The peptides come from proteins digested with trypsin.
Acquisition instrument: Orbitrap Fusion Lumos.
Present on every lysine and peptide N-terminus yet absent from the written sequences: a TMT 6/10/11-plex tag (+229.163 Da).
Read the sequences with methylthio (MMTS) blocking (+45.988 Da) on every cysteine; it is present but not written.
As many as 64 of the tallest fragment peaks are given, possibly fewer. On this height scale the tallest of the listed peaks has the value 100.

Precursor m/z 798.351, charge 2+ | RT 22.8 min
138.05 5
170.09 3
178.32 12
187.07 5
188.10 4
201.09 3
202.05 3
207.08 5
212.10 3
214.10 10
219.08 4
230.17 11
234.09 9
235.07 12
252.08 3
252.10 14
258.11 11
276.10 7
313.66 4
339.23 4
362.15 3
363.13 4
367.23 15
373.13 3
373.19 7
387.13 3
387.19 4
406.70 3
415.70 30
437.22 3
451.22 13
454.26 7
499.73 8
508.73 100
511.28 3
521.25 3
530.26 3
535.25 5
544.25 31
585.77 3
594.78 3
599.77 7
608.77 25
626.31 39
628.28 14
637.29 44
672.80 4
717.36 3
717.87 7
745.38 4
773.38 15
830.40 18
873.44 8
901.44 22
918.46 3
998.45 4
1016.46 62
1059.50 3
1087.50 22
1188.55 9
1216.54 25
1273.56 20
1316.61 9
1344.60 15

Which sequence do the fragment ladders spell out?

The uncharged mass of the precursor at m/z 798.351 (2+) is 1594.687 Da.

b ions read from the N-terminal end; the starting point is a proton (1.007):
b1 367.23: +366.22 = H with the terminal +229.16
b2 454.26: +87.03 = S
b3 511.28: +57.02 = G
b4 626.31: +115.03 = D
b5 773.38: +147.07 = F
b6 830.40: +57.02 = G
b7 901.44: +71.04 = A
b8 1016.46: +115.02 = D
b9 1087.50: +71.04 = A
From the last b ion up to MH+ less water: 490.18 = a gap of unknown composition

These steps get as far as HSGDFGADA<gap 490.18>, leaving the gaps open.

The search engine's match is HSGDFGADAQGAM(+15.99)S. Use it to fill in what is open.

QGAM(+15.99)S weighs 490.185, for the gap of 490.18.
The peptide's calculated mass is 1594.688 Da.

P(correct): 99%
Peaks accounted for: 508.73 (b8^2+), 1016.46 (b8), 626.31 (b4), 544.25 (b9^2+), 901.44 (b7), 1087.50 (b9), 830.40 (b6), 367.23 (b1), 773.38 (b5), 628.28 (b11-NH3^2+), 451.22 (b7^2+), 235.07 (y2-H2O), 230.17 (whole tag), 258.11 (internal-ADA), 873.44 (a7), 499.73 (b8-H2O^2+), 276.10 (internal-GAM(+15.99)), 599.77 (b10-NH3^2+), 454.26 (b2), 187.07 (internal-AD), 535.25 (b9-H2O^2+), 219.08 (internal-AM(+15.99)), 745.38 (a5), 339.23 (a1), 998.45 (b8-H2O), 363.13 (y4-H2O), 511.28 (b3), 1059.50 (a9)